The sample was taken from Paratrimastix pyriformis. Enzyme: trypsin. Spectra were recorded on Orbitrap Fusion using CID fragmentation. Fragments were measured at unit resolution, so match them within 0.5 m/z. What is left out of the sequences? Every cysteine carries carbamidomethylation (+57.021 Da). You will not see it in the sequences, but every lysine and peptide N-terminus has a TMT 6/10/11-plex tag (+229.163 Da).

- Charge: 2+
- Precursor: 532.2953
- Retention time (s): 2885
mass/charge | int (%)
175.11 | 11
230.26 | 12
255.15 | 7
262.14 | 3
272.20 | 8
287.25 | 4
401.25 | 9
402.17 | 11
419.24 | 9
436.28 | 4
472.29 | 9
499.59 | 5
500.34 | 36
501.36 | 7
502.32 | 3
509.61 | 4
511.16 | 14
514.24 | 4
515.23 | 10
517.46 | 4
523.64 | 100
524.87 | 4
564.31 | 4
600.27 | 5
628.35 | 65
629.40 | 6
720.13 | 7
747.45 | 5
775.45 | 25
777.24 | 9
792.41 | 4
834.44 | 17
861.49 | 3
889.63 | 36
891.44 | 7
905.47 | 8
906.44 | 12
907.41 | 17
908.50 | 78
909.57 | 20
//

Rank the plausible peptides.
GGGVQFNR (99%)

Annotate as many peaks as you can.
175.11 y(1) | 436.28 y(3) | 564.31 y(4) | 287.25 b(1) | 401.25 b(3) | 500.34 b(4) | 628.35 b(5) | 775.45 b(6) | 889.63 b(7) | 272.20 y(2)-NH3 | 419.24 y(3)-NH3 | 472.29 a(4) | 747.45 a(6) | 861.49 a(7) | 523.64 precursor-H2O^2 | 501.36 b(4) isotope | 629.40 b(5) isotope

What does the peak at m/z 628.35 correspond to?
The identity of the m/z 628.35 peak is b(5): the first 5 residues (GGGVQ), charge 1+.

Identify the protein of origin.
Serine/threonine-protein phosphatase PP1 isozyme 9 (PAPYR_125, A0ABQ8UUX6), residues 666 to 673.